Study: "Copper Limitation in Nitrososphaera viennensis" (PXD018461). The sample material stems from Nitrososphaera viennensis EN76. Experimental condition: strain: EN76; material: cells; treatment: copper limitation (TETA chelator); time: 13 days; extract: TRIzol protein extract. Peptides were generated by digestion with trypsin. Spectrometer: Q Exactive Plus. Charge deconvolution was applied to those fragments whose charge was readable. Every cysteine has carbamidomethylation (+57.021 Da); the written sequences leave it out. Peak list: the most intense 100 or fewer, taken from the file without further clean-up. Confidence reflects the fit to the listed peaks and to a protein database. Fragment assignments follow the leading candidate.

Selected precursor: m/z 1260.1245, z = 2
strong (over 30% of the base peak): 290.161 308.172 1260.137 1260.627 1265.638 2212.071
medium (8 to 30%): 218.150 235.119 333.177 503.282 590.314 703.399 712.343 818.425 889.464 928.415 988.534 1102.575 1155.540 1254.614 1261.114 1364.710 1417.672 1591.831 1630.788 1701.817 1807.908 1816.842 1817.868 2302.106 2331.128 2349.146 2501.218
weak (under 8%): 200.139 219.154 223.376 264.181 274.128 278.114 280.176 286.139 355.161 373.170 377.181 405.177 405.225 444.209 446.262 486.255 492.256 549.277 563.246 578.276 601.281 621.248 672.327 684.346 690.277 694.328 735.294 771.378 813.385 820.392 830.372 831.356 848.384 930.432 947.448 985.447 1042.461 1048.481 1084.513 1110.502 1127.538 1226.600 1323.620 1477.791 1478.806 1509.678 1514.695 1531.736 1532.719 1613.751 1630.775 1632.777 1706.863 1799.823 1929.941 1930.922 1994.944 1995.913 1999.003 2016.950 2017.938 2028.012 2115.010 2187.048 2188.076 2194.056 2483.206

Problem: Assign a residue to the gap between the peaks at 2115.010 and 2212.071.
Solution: That is a gap of 97.061, so it matches proline (P) (residue mass 97.053).

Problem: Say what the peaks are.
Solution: y2 at 218.150 | y3 at 333.177 | y4 at 446.262 | y5 at 503.282 | y6 at 590.314 | y7 at 703.399 | y8 at 818.425 | y9 at 889.464 | y10 at 988.534 | y11 at 1102.575 | y12 at 1265.638 | y13 at 1364.710 | y14 at 1477.791 | y15 at 1591.831 | y16 at 1706.863 | y17 at 1807.908 | y19 at 2028.012 | y20 at 2115.010 | y21 at 2212.071 | y22 at 2349.146 | b3 at 308.172 | b4 at 405.225 | b5 at 492.256 | b6 at 549.277 | b7 at 712.343 | b8 at 813.385 | b9 at 928.415 | b10 at 1042.461 | b11 at 1155.540 | b12 at 1254.614 | b13 at 1417.672 | b15 at 1630.788 | b16 at 1701.817 | b17 at 1816.842 | b18 at 1929.941 | b19 at 2016.950 | b22 at 2302.106 | y2-18 at 200.139 | y5-17 at 486.255 | y21-18 at 2194.056 | y22-18 at 2331.128 | b3-18 at 290.161 | b7-18 at 694.328 | b14-17 at 1514.695 | b15-17 at 1613.751 | b17-17 at 1799.823 | a3 at 280.176 | a7 at 684.346 | int(HP) at 235.119 | int(YN) at 278.114 | int(VAD) at 286.139 | int(DLSG) at 373.170 | int(VYN) at 377.181 | int(PSGY) at 405.177 | int(TDNI) at 444.209 | int(PSGYTD) at 621.248 | y2 M+1 at 219.154 | y14 M+1 at 1478.806 | b19 M+1 at 2017.938

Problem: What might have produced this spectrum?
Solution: GLHPSGYTDNIVYNVADLSGLDAK
Probability correct: 99%

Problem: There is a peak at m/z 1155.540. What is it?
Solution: Ion b11 is the peak at m/z 1155.540: the first 11 residues (GLHPSGYTDNI), charge 1+.